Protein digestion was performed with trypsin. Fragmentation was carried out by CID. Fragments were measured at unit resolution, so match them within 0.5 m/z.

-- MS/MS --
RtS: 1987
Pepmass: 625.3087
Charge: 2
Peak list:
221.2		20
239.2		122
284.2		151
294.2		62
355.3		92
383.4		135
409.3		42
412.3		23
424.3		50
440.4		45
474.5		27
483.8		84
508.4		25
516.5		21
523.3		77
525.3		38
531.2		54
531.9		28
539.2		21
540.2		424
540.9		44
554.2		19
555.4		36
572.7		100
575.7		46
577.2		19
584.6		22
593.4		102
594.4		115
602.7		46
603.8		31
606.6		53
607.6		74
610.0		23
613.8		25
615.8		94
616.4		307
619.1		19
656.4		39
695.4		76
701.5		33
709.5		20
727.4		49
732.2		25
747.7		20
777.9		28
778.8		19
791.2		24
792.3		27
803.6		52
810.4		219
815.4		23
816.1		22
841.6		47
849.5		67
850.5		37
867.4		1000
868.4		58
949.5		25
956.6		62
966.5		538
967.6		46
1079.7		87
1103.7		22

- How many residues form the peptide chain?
  Its length is 12 residues.

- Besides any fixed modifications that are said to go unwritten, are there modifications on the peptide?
  Yes. The peptide carries the following: oxidation on M11.

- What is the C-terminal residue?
  It is lysine (K).

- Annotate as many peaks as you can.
  867.4 is y8 | 966.5 is y9 | 540.2 is y10(2+) | 616.4 is p-H2O(2+) | 810.4 is y7 | 284.2 is b3 | 383.4 is b4 | 594.4 is y5 | 355.3 is a4 | 1079.7 is y10 | 483.8 is y9(2+) | 523.3 is y4 | 695.4 is y6 | 849.5 is y8-H2O | 956.6 is b10 | 294.2 is y2 | 868.4 is y8 M+1 | 727.4 is b8 | 841.6 is b9 | 967.6 is y9 M+1 | 440.4 is b5 | 409.3 is y3 | 656.4 is b7 | 850.5 is y8-H2O M+1 | 555.4 is b6 | 949.5 is y9-NH3 | 412.3 is a5 | 1103.7 is b11 | 709.5 is b8-H2O

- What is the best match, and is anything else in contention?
  VAIVGDTANDM[Oxidation]K
Confidence: 0.99

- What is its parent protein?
  Haloacid dehalogenase-like hydrolase (NWMN_0517, A0A0H3K6G3), residues 175 to 186.

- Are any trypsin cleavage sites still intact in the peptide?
  Missed cleavages: none.

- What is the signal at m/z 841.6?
  m/z 841.6 = b9; the first 9 residues (VAIVGDTAN), charge 1+.